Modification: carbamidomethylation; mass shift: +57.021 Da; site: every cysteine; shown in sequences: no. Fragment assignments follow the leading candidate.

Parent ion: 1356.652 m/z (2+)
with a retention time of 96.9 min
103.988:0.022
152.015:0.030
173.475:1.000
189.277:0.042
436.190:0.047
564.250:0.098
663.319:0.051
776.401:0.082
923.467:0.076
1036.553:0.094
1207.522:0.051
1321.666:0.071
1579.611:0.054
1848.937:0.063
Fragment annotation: 436.190 y(3), 564.250 y(4), 663.319 y(5), 776.401 y(6), 923.467 y(7), 1036.553 y(8)
Peptide matches: {"LCSADTGCPSTQLADVIFLVQCTR": "good, 90%"}
PTMs: only the fixed ones
Protein match: Collagen alpha-6(VI) chain (H4Q32_017381, A0ABQ8LZM1)
Position in protein: 907-930
Species: Labeo rohita
Precursor neutral mass: 2711.289 Da

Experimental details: Sample from Labeo rohita. Experimental condition: material: intestine tissue; treatment: vehicle (PBS injection); time: 48 hours post infection. The sample was digested using trypsin. Measured on Orbitrap Fusion (HCD).